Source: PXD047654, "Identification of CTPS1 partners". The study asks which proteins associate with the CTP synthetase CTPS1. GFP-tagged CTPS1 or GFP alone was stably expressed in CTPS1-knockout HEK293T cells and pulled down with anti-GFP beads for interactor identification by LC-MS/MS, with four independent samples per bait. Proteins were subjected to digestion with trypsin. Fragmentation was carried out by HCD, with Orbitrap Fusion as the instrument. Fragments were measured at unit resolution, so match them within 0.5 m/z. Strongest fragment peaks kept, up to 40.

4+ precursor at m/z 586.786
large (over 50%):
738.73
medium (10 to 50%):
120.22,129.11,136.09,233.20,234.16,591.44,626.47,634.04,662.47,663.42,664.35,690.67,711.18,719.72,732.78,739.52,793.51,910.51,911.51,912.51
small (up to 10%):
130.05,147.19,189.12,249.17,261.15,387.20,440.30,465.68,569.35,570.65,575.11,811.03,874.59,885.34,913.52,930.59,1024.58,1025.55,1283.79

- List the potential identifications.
  MGSGIERMGPLGLDHMASSIER
Certainty: 99%

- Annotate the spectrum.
  189.12 b2, 591.44 y5, 634.04 y17+++, 662.47 y6, 663.42 y6 isotope, 690.67 y19+++, 719.72 y20+++, 738.73 y21+++, 793.51 y7, 930.59 y8

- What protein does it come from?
  Heterogeneous nuclear ribonucleoprotein M (HNRNPM, P52272), residues 450 to 471.